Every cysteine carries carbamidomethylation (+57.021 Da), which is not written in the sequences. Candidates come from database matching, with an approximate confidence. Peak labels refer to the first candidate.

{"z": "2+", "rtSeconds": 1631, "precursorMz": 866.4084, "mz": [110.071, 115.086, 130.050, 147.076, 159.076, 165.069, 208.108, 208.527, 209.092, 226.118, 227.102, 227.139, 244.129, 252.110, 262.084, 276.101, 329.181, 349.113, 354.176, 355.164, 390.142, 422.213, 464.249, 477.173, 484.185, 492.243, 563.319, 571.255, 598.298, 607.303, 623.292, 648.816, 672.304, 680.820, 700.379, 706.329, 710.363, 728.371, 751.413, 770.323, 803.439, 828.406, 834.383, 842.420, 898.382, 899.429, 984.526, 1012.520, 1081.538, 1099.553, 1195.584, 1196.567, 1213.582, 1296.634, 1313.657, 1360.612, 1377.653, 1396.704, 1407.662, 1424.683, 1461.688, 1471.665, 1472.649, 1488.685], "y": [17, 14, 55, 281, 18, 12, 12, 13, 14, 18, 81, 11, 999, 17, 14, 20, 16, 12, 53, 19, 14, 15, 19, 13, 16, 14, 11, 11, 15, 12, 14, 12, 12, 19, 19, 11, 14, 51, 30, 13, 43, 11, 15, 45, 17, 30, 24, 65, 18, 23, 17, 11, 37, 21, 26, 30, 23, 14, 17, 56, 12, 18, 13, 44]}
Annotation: 147.076 is y1 | 244.129 is y2 | 571.255 is y10^2 | 159.076 is b2 | 329.181 is b4 | 492.243 is b5 | 728.371 is b7 | 842.420 is b8 | 899.429 is b9 | 1012.520 is b10 | 1099.553 is b11 | 1213.582 is b12 | 607.303 is b12^2 | 680.820 is b13^2 | 1488.685 is b14 | 130.050 is y1-NH3 | 226.118 is y2-H2O | 227.102 is y2-NH3 | 354.176 is y3-H2O | 355.164 is y3-NH3 | 710.363 is b7-H2O | 1081.538 is b11-H2O | 1195.584 is b12-H2O | 1196.567 is b12-NH3 | 598.298 is b12-H2O^2 | 1296.634 is b13-CH4SO | 672.304 is b13-NH3^2 | 1424.683 is b14-CH4SO | 1471.665 is b14-NH3 | 464.249 is a5 | 700.379 is a7 | 984.526 is a10 | 252.110 is int HN | 262.084 is int NM(+15.99) | 276.101 is int M(+15.99)Q | 390.142 is int NM(+15.99)Q | 422.213 is int HNGL | 477.173 is int SNM(+15.99)Q | 110.071 is immonium H
Sequences that fit:
1. TGLGYVHNGLSNM(+15.99)QPQ, probability 0.99
Mods: oxidation on M13 | Chemical formula: C73H114N22O25S | Calculated monoisotopic mass: 1730.8046 Da | Error: -1.4 ppm | Cleavages seen: 13 of 15 | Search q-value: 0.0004 | Observed mass: 1730.802 Da

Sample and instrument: Protein cleavage by trypsin. Instrument: Q Exactive; fragmentation: HCD.